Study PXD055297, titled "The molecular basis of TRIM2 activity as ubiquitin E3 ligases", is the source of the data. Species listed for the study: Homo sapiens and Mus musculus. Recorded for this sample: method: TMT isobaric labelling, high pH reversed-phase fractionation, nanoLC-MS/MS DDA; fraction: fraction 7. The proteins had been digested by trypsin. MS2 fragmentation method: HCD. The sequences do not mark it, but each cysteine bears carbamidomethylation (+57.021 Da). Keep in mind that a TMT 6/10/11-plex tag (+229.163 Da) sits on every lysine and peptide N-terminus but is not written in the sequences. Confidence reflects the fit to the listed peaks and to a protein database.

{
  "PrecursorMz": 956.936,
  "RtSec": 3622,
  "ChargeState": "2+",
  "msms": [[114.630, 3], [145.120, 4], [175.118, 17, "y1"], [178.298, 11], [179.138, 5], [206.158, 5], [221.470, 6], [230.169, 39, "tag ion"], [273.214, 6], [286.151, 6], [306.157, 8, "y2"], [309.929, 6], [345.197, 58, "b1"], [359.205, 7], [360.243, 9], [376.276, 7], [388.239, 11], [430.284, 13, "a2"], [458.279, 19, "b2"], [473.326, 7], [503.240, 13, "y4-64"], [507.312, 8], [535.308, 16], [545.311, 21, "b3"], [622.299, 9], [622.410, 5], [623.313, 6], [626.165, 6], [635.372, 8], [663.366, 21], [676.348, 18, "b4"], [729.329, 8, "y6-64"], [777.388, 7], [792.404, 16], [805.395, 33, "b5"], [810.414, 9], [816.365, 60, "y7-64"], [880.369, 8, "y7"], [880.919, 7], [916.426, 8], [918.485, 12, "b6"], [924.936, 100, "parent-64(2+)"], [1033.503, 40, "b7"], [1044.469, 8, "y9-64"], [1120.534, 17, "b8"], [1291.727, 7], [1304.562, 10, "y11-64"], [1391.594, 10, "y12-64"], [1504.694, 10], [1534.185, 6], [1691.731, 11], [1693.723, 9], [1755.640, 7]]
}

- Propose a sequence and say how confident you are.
  1. DISMEIDSPENM[Oxidation]MR (90%)
2. DISMEIDSPENMM[Oxidation]R (10%)

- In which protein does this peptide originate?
  Coiled-coil domain-containing protein 6 (CCDC6, Q16204, Homo sapiens), residues 247 to 260; it is shared, with other genes numbering 1.

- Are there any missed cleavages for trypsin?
  No missed sites.